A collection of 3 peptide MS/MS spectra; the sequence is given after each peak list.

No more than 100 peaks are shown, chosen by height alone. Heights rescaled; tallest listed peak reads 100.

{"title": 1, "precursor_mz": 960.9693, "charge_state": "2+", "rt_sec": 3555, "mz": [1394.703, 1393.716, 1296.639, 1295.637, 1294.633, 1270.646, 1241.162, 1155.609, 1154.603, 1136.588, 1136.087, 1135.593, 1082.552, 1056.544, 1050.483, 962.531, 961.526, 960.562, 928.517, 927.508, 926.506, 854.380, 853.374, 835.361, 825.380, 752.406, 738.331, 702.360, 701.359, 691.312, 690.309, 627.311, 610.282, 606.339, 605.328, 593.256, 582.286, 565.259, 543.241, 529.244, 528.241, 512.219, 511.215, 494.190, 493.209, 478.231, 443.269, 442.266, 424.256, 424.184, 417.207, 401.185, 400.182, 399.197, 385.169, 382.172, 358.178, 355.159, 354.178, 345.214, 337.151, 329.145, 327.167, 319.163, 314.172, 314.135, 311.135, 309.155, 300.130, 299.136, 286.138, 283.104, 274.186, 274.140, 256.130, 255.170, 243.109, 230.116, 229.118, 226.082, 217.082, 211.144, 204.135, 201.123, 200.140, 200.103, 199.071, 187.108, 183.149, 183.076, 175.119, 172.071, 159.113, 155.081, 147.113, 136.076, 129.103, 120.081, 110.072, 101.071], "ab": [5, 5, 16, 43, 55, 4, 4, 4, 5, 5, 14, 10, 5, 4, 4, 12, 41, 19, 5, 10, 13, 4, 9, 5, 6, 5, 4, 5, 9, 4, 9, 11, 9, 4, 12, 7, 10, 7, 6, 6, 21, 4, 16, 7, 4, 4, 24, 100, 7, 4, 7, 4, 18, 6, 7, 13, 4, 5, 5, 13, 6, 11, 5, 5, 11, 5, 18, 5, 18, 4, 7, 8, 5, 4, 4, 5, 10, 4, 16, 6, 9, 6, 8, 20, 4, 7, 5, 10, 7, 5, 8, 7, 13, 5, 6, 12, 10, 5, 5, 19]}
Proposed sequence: DLGNQVPDTTQFYPPTK (confidence 99%)
Modified residues: none
Calculated mass: 1919.9265 Da
Explained intensity: 55%
Bonds covered: 10 of 16
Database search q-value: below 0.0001
Observed mass: 1919.924 Da
Ion assignments:
147.113 y1
345.214 y3
442.266 y4
605.328 y5
1082.552 y9
1294.633 y11
229.118 b2
286.138 b3
400.182 b4
528.241 b5
627.311 b6
129.103 y1-H2O
424.256 y4-H2O
382.172 b4-H2O
511.215 b5-NH3
610.282 b6-NH3
201.123 a2
172.071 internal-GN
199.071 internal-DT-H2O
217.082 internal-DT
230.116 internal-TQ
243.109 internal-NQ
300.130 internal-GNQ
314.135 internal-PDT
358.178 internal-YPP
399.197 internal-GNQV
478.231 internal-TTQF
543.241 internal-PDTTQ
690.309 internal-PDTTQF
101.071 Q immonium
120.081 F immonium
136.076 Y immonium
401.185 b4 iso1
443.269 y4 iso1
512.219 b5-NH3 iso1
529.244 b5 iso1
691.312 internal-PDTTQF iso1
1295.637 y11 iso1
1296.639 y11 iso2

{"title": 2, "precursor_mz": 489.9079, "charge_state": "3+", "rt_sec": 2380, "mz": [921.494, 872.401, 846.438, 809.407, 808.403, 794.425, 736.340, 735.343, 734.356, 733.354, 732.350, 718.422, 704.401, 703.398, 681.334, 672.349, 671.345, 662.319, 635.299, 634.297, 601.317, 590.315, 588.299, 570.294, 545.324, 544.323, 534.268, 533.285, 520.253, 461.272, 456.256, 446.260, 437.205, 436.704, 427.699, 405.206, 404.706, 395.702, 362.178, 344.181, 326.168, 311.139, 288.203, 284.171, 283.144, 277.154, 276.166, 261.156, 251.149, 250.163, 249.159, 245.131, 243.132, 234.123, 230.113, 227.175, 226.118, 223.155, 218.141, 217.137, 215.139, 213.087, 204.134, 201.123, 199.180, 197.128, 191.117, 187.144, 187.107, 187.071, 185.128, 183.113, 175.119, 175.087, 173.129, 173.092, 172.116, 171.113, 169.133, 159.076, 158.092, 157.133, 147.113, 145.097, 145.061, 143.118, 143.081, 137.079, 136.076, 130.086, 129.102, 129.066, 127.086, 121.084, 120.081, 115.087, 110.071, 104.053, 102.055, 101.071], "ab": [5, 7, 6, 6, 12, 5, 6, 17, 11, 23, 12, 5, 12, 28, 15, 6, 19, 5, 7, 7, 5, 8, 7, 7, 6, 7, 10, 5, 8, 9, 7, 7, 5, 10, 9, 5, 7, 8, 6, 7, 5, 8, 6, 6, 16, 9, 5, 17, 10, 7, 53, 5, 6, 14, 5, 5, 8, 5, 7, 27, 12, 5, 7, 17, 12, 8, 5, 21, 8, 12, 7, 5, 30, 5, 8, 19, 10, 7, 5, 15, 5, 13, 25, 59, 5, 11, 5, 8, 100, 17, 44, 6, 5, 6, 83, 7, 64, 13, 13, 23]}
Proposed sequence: TAFYLHTNPM[Oxidation]TR (confidence 99%)
Modified residues: oxidation on M10
Calculated mass: 1466.6976 Da
Explained intensity: 43%
Bonds covered: 7 of 11
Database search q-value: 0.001
Observed mass: 1466.702 Da
Ion assignments:
175.119 y1
276.166 y2
520.253 y4
634.297 y5
735.343 y6
872.401 y7
436.704 y7²⁺
173.092 b2
733.354 b6
158.092 y1-NH3
456.256 y4-CH4SO
570.294 y5-CH4SO
671.345 y6-CH4SO
808.403 y7-CH4SO
404.706 y7-CH4SO²⁺
427.699 y7-H2O²⁺
145.097 a2
734.356 p²⁺
104.053 M immonium
110.071 H immonium
120.081 F immonium
136.076 Y immonium
121.084 F immonium iso1
137.079 Y immonium iso1
405.206 y7-CH4SO²⁺ iso1
437.205 y7²⁺ iso1
672.349 y6-CH4SO iso1
736.340 y6 iso1
809.407 y7-CH4SO iso1

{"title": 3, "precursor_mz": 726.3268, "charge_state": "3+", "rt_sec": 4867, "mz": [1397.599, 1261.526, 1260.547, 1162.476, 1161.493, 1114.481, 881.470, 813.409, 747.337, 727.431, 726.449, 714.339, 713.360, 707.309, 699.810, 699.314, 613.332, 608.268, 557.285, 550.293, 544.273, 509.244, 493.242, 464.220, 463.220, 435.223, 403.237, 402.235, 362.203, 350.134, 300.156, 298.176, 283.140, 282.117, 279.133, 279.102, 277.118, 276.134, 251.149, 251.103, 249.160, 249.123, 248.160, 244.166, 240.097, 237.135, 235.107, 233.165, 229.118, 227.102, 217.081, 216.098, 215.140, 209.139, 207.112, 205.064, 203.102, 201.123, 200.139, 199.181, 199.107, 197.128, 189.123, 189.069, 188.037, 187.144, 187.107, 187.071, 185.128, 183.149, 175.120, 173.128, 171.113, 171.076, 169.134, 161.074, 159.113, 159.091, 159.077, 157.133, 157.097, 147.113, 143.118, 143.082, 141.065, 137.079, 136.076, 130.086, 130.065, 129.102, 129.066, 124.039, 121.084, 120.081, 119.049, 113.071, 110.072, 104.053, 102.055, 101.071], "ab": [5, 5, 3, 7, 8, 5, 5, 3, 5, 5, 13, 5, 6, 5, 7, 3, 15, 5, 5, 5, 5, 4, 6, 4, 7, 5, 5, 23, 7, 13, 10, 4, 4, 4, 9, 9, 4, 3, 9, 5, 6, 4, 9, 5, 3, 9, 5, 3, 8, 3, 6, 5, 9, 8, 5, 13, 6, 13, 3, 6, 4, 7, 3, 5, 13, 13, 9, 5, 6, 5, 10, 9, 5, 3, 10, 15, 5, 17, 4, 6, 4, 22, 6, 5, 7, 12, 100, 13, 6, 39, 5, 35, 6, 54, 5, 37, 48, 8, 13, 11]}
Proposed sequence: GM[Oxidation]YDAIIHVGDFAYDMNTK (confidence 99%)
Modified residues: oxidation on M2
Calculated mass: 2175.9605 Da
Explained intensity: 41%
Bonds covered: 9 of 18
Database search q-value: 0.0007
Observed mass: 2175.959 Da
Ion assignments:
147.113 y1
248.160 y2
362.203 y3
493.242 y4
608.268 y5
1161.493 y10
1260.547 y11
1397.599 y12
699.314 y12²⁺
205.064 b2
129.102 y1-H2O
130.086 y1-NH3
747.337 y13-NH3²⁺
141.065 b2-CH4SO
300.156 internal-DAI
350.134 internal-YDA
463.220 internal-YDAI
104.053 M immonium
110.072 H immonium
120.081 F immonium
136.076 Y immonium
121.084 F immonium iso1
137.079 Y immonium iso1

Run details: The sample was prepared from Drosophila melanogaster. The protein sample was treated with trypsin for digestion. Acquisition details: instrument Q Exactive, fragmentation HCD.